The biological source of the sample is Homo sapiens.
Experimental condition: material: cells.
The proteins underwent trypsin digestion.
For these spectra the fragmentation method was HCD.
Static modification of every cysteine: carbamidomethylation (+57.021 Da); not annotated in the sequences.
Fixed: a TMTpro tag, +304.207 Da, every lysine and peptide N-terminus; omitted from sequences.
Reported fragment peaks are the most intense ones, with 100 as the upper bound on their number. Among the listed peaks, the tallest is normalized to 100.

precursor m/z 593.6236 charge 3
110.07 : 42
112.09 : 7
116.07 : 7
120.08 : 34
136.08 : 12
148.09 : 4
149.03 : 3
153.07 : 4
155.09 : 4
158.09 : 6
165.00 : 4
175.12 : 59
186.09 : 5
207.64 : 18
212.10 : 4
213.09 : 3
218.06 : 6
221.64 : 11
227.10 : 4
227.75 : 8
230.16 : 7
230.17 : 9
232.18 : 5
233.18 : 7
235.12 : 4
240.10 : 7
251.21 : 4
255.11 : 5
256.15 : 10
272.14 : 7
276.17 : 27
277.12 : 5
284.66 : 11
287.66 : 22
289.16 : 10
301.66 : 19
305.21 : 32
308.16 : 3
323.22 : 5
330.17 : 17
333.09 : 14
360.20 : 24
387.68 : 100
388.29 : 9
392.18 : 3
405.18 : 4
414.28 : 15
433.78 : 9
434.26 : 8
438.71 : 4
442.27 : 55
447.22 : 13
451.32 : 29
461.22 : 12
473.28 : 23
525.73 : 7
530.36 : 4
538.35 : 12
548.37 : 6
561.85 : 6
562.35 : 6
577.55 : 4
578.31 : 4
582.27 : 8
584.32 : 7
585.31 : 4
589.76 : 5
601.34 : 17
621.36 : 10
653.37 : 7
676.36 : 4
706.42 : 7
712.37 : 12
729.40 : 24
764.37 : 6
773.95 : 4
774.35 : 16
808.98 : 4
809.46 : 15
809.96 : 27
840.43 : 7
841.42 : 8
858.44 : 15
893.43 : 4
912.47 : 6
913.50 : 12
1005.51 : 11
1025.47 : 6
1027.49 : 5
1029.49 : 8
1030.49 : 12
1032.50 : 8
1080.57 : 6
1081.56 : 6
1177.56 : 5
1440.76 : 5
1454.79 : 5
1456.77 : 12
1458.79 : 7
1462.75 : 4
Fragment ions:
ion	m/z
y1 +R	175.12
y2 +N	289.16
y3 +A	360.20
y4 +L	473.28
y5 +Q	601.34
y6 +Q	729.40
y7 +E	858.44
y8 +F	1005.51
y10 +GD	1177.56
b1 +H	442.27
b1^2	221.64
b2^2 +C	301.66
b3^2 +G	330.17
b4 +D	774.35
b4^2	387.68
b5^2 +F	461.22
b6^2 +E	525.73
b7^2 +Q	589.76
y1-17	158.09
y2-17	272.14
y5-17	584.32
y6-17	712.37
y7-18	840.43
y7-17	841.42
a1	414.28
AN internal	186.09
CG internal	218.06
FE internal	277.12
CGD internal	333.09
FEQ internal	405.18
H immonium	110.07
R-17 immonium	112.09
F immonium	120.08
tag ion	305.21
Assignment: HCGDFEQQLANR [high, 99%]
Modified residues: only the fixed ones | Formula: C68[13C]7H116N22[15N]2O24S | Monoisotopic mass: 1777.8491 Da | Mass error: -0.0 ppm | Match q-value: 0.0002 | Neutral mass: 1777.849 Da